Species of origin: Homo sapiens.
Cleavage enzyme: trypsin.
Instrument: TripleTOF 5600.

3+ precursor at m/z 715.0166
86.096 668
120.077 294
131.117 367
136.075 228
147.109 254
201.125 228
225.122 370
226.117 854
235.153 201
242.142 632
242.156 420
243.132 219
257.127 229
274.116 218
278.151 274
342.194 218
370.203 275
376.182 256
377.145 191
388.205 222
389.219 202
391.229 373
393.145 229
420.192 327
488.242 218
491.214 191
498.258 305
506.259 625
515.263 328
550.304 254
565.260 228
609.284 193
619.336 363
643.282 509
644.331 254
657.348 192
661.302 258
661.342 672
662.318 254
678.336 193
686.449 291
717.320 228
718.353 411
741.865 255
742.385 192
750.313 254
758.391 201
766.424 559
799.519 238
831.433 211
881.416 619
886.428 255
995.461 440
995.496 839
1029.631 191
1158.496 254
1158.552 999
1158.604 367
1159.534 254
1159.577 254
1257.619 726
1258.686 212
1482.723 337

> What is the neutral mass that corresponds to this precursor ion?
It comes to 2142.028 Da, via (m/z − 1.00728) × 3.

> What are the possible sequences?
  LQFGSQPQVYNDFLDIMK - 99%

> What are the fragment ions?
imm(L/I) 86.096 | imm(Y) 136.075 | b2-NH3 225.122 | y2 278.151 | internal-NDF 377.145 | b3 389.219 | internal-DFLD 491.214 | y4 506.259 | b5-H2O 515.263 | y5 619.336 | b6 661.342 | internal-PQVYND 717.320 | y12^2 741.865 | b7 758.391 | y6 766.424 | b8 886.428 | y8 995.496 | y9 1158.552 | y10 1257.619 | y12 1482.723

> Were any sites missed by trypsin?
Zero missed sites.